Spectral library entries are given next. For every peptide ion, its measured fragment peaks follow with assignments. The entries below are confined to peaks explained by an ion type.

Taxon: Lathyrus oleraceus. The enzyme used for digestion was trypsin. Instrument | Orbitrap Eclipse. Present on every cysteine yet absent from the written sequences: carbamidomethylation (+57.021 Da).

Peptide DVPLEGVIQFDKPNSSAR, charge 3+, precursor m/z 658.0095
120.080 <9> imm(F)
157.107 <5> y1-H2O+
175.118 <38> y1+
183.148 <39> PL-CO internal
187.107 <40> a2+
211.143 <17> PL internal
215.102 <4> b2+
242.149 <5> IQ internal
286.139 <5> EGV internal
316.160 <5> y6++
340.187 <13> PLE internal
380.210 <4> y7++
397.208 <6> PLEG internal
496.276 <15> PLEGV internal
511.257 <6> y9++
566.282 <5> y10-H2O++
566.775 <4> y10-NH3++
575.287 <10> y10++
586.645 <72> y16+++
609.360 <8> PLEGVI internal
631.316 <42> y6+
631.828 <29> y11++
681.365 <5> y12++
709.875 <50> y13++
759.411 <24> y7+
765.387 <18> y14-H2O++
774.395 <100> y14++
830.939 <47> y15++
874.439 <16> y8+
879.464 <60> y16++
1021.505 <25> y9+
1132.539 <5> y10-NH3+
1149.564 <24> y10+
1262.650 <14> y11+
Chance of being right: 99%

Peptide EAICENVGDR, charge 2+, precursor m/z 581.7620
84.044 <3> imm(E-H2O)
86.096 <19> imm(L/I)
102.055 <2> a1+
133.043 <8> imm(C(cam))
158.092 <3> y1-NH3+
173.092 <15> a2+
175.119 <17> y1+
183.076 <12> b2-H2O+
201.087 <16> b2+
262.086 <2> CE-CO internal
274.123 <6> IC internal
290.081 <6> CE internal
290.144 <3> y2+
296.161 <3> b3-H2O+
314.172 <3> b3+
330.143 <2> y3-NH3+
347.168 <24> y3+
404.124 <7> CEN internal
416.175 <6> y7-H2O++
416.667 <3> y7-NH3++
425.181 <15> y7++
446.236 <11> y4+
456.193 <2> b4-H2O+
472.719 <2> y8-H2O++
481.723 <5> y8++
503.191 <3> CENV internal
543.256 <4> y5-NH3+
560.281 <30> y5+
671.315 <6> y6-H2O+
672.299 <2> y6-NH3+
689.323 <47> y6+
832.331 <6> y7-NH3+
849.354 <100> y7+
962.442 <20> y8+
Chance of being right: 99%

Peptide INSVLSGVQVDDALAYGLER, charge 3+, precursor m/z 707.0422
136.076 <19> imm(Y)
175.119 <16> y1+
200.139 <5> a2+
228.134 <14> b2+
231.063 <7> DD internal
285.154 <6> GVQ internal
297.156 <12> b3-H2O+
301.151 <7> NSV internal
304.163 <6> y2+
315.168 <7> b3+
396.224 <10> b4-H2O+
414.235 <15> b4+
417.244 <8> y3+
474.269 <50> y4+
527.315 <8> b5+
637.333 <100> y5+
653.362 <10> b7-H2O+
671.375 <8> b7+
770.434 <12> b8+
821.456 <61> y7+
892.496 <20> y8+
898.501 <12> b9+
1007.516 <30> y9+
1122.543 <56> y10+
1221.613 <31> y11+
1227.631 <10> b12+
1298.650 <13> b13+
Chance of being right: 99%